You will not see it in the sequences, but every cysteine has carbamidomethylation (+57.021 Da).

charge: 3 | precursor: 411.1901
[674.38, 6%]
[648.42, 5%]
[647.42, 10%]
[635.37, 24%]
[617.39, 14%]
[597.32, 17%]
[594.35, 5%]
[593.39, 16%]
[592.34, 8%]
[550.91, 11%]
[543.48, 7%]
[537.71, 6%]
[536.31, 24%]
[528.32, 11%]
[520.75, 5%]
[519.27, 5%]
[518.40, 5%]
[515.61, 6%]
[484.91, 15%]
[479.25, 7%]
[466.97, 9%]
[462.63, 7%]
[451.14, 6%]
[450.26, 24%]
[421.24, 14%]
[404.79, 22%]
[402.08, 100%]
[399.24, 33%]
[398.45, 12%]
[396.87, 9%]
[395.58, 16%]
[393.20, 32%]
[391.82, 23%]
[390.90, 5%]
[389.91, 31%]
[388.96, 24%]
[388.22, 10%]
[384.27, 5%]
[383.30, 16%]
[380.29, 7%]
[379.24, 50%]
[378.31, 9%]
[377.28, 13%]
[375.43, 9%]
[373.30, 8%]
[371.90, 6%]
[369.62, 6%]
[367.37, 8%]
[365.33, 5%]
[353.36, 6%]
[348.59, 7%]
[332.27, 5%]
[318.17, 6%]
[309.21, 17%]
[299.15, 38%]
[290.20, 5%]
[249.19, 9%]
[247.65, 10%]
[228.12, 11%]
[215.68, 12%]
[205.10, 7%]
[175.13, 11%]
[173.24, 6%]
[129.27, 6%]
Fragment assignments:
175.13  y1
290.20  y2
528.32  y4
377.28  y7++
550.91  y10++
332.27  b3
479.25  b4
647.42  b6
421.24  b8++
648.42  b6 13C
Leading candidate: MLSM[Oxidation]APGHTDR
Certainty: 90%
Calculated mass: 1230.5485 Da; Explained intensity: 10%; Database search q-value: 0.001; Observed mass: 1230.548 Da; Stretches of unproven order: L2-S3, A5-P6

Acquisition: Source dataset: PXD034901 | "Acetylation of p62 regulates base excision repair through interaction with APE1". Origin (species): Homo sapiens. The sample: material: cells; genotype: Flag-p62 K264Q (acetylation-mimic) expression; treatment: pull-down bait Flag-p62-K264Q; extract: Flag-M2 affinity purification. The protease here was trypsin. For these measurements the instrument was LTQ Orbitrap Elite and fragmentation was done by CID. Fragment masses are of low resolution, good to about 0.5 m/z.